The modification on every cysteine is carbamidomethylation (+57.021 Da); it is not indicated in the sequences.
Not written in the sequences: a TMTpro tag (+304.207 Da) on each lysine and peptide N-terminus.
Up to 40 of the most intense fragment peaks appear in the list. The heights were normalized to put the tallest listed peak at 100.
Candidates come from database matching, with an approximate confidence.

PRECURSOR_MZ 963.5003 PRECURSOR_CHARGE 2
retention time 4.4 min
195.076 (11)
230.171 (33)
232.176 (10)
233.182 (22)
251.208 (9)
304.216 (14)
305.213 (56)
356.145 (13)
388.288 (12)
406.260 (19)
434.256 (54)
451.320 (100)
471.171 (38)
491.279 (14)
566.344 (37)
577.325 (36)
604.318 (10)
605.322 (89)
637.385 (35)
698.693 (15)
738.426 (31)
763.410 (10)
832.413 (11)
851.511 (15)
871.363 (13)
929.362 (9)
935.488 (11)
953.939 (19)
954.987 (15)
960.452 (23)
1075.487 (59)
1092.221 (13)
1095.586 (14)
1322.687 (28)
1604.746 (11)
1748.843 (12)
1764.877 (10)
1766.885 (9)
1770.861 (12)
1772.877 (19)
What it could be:
1. EGNPEEDLTADK: secure, 99%
Theoretical neutral mass: 1924.9875 Da
Explained intensity: 67%
Cleavages seen: 10 of 11
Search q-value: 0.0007
Taxon: Homo sapiens
Observed mass: 1924.986 Da
Labelled peaks: y1 451.320 | y2 566.344 | y3 637.385 | y4 738.426 | y5 851.511 | y7 1095.586 | b1 434.256 | b2 491.279 | b3 605.322 | b6 960.452 | b7 1075.487 | a1 406.260 | a3 577.325 | parent-17^2 954.987 | int. PEE 356.145 | int. PEED 471.171 | whole tag 305.213

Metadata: This sample is of Homo sapiens origin. Sample conditions: run type: fraction series; material: spinal cord tissue; extract: high-pH reversed-phase peptide fraction; fraction: 23. Protease: trypsin. The peptide ions were fragmented by HCD; the mass spectrometer was Orbitrap Astral.